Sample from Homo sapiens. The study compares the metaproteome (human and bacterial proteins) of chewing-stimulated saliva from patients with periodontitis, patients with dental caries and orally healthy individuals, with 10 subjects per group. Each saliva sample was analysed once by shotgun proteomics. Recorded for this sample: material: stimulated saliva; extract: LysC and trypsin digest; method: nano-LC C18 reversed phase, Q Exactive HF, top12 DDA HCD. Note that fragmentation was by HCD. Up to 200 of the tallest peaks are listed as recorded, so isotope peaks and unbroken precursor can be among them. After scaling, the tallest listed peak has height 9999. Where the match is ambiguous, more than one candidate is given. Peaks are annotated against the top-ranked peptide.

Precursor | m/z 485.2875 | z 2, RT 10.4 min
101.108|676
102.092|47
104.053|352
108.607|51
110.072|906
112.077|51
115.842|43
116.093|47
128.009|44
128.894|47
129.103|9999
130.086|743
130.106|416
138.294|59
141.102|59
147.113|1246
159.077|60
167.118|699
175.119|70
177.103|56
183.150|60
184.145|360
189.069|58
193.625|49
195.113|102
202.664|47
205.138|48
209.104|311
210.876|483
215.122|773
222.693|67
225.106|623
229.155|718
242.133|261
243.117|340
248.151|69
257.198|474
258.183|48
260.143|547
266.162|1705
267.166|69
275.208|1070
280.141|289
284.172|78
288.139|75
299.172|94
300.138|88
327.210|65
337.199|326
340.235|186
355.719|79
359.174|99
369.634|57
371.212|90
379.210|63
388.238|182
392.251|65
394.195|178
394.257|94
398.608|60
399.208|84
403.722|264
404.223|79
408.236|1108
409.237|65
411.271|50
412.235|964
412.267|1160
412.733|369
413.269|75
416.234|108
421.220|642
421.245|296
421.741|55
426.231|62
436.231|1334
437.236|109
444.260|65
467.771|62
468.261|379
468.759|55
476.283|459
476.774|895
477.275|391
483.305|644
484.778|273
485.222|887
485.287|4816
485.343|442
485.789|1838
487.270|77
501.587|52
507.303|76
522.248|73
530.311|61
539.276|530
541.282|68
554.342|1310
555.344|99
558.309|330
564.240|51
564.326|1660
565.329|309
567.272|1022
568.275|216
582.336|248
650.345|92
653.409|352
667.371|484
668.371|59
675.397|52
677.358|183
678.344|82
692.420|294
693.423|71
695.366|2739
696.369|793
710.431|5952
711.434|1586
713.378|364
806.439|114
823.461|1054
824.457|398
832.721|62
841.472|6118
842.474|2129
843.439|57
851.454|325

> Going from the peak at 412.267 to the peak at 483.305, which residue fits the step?
Peak-to-peak difference 71.038; matches alanine (A), residue mass 71.037.

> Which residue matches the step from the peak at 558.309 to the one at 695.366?
Between the peaks lies a gap of 137.057, matching histidine (H), for which the residue mass is 137.059.

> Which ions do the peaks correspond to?
y1 +K 147.113 | y2 +K 275.208 | y3 +H 412.267 | y4 +A 483.305 | y5 +A 554.342 | y6 +V 653.409 | y6(2+) 327.210 | y7 +G 710.431 | y7(2+) 355.719 | y8 +M 841.472 | y8(2+) 421.245 | b2 +KM 260.143 | b4 +GV 416.234 | b5 +A 487.270 | b6 +A 558.309 | b7 +H 695.366 | b8 +K 823.461 | b8(2+) 412.235 | y1-H2O 129.103 | y1-NH3 130.086 | y2-H2O 257.198 | y2-NH3 258.183 | y3-H2O 394.257 | b2-H2O 242.133 | b2-NH3 243.117 | b3-NH3 300.138 | b4-NH3 399.208 | b6-NH3 541.282 | b7-H2O 677.358 | b7-NH3 678.344 | b8-NH3 806.439 | b8-NH3(2+) 403.722 | a1 101.108 | a4 388.238 | a6 530.311 | a7 667.371 | precursor-H2O(2+) 476.283 | precursor-NH3(2+) 476.774 | precursor(2+) 485.287 | internal MG 189.069 | internal AH 209.104 | internal HK 266.162 | internal AAH 280.141 | internal MGV 288.139 | internal GVAA 299.172 | internal AHK 337.199 | internal MGVA 359.174 | internal VAAH 379.210 | internal AAHK 408.236 | Imm-M 104.053 | Imm-H 110.072 | y1-H2O 13C 130.106 | internal HK 13C 267.166 | b8-NH3(2+) 13C 404.223 | internal AAHK 13C 409.237 | b8(2+) 13C 412.733 | y3 13C 413.269 | precursor-NH3(2+) 13C 477.275 | precursor(2+) 13C 485.789 | y5 13C 555.344 | a7 13C 668.371 | b7 13C 696.369 | y7 13C 711.434 | b8 13C 824.457 | y8 13C 842.474

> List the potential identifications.
KMGVAAHKK - 99%

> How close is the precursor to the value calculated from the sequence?
Against the calculated m/z of 485.2868, the error is +1.5 ppm.

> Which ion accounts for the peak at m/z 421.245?
The peak at m/z 421.245 is assigned to y8(2+), which represents the last 8 residues (MGVAAHKK), charge 2+.

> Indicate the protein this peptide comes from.
Protein S100-A8 (S100A8, P05109), residues 77 to 85.